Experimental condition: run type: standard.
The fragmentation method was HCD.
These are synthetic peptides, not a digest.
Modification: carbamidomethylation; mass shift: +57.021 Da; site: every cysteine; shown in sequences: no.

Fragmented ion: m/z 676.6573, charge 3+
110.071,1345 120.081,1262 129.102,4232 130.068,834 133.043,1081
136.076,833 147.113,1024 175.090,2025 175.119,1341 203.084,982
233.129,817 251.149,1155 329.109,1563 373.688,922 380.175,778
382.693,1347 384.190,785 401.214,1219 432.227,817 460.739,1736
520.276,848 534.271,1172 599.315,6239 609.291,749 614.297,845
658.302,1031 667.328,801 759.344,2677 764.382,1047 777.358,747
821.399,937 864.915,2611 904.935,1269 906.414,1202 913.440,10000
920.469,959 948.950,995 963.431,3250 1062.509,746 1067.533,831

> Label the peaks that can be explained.
ion	m/z
y1 +R	175.119
y3 +PE	401.214
y5 +PT	599.315
y6 +C	759.344
y6^2+	380.175
y7 +F	906.414
y8 +G	963.431
y9 +V	1062.509
y14^2+	821.399
y15^2+ +S	864.915
y16^2+ +P	913.440
y17^2+ +A	948.950
b2 +MA	203.084
y3-NH3	384.190
y16-NH3^2+	904.935
a2	175.090
int(QVGF)	432.227
immonium H	110.071
immonium F	120.081
immonium C(cam)	133.043

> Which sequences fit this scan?
  MAPSHRASQVGFCPTPER - 0.99

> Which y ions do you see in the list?
y1, y3, y5, y6, y7, y8, y9, y14, y15, y16 and y17.

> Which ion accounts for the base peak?
Assignment for m/z 913.440: y16^2+, i.e. the last 16 residues (PSHRASQVGFCPTPER), charge 2+.

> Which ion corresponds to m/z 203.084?
Ion: b2. m/z: 203.084. Corresponds to the first 2 residues (MA), charge 1+.

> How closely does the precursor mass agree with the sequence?
The calculated value is m/z 676.6561, and the resulting error is +1.7 ppm.